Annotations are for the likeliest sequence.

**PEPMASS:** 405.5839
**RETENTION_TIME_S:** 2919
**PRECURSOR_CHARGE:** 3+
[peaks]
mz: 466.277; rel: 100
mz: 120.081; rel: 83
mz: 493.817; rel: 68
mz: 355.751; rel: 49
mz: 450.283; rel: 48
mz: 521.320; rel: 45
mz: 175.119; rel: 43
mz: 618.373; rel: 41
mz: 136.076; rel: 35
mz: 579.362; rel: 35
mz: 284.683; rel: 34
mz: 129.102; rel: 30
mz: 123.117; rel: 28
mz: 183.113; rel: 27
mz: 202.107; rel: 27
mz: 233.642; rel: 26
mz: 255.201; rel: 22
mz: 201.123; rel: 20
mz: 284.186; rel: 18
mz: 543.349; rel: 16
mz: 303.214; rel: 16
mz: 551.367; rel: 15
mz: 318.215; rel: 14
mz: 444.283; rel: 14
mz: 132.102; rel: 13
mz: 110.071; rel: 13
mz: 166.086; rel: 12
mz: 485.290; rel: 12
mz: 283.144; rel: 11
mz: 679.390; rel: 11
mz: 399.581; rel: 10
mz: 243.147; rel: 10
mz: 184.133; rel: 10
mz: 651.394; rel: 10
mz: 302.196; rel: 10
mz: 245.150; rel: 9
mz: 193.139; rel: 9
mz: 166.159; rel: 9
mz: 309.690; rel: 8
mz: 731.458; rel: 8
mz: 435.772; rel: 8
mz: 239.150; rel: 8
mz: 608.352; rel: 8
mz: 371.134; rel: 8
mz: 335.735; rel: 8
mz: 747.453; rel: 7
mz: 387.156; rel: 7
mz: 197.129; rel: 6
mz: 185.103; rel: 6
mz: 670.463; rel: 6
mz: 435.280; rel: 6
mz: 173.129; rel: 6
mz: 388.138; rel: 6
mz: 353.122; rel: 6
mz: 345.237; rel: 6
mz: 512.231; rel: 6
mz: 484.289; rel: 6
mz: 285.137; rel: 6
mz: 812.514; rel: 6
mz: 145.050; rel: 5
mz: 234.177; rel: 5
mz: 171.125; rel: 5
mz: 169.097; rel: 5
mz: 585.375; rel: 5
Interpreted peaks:
  175.119 y1
  303.214 y2
  450.283 y3
  521.320 y4
  618.373 y5
  309.690 y5^2
  731.458 y6
  444.283 y7^2
  493.817 y8^2
  543.349 y9^2
  484.289 b4
  435.772 y7-17^2
  466.277 b4-18
  233.642 b4-18^2
  579.362 b5-18
  747.453 b7-18
  201.123 a2
  399.581 p-18^3
  169.097 internal PA
  120.081 immonium F
Top candidate: EVVRLPAFKR
Posterior probability: 99%
Not ruled out: n/a
Chemical formula: C56H95N17O13
Precursor error: +0.3 ppm
Matched intensity: 52%
Bond coverage: 9 of 9
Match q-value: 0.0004
Protein: 55 kDa erythrocyte membrane protein (MPP1, Q00013)
Location: 273-282
Protein's organism: Homo sapiens
Neutral mass: 1213.730 Da

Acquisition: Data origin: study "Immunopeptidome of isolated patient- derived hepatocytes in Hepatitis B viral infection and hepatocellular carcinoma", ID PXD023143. Sample source (organism): Homo sapiens. The peptides were measured without protease digestion. Acquired on Orbitrap Fusion Lumos with HCD.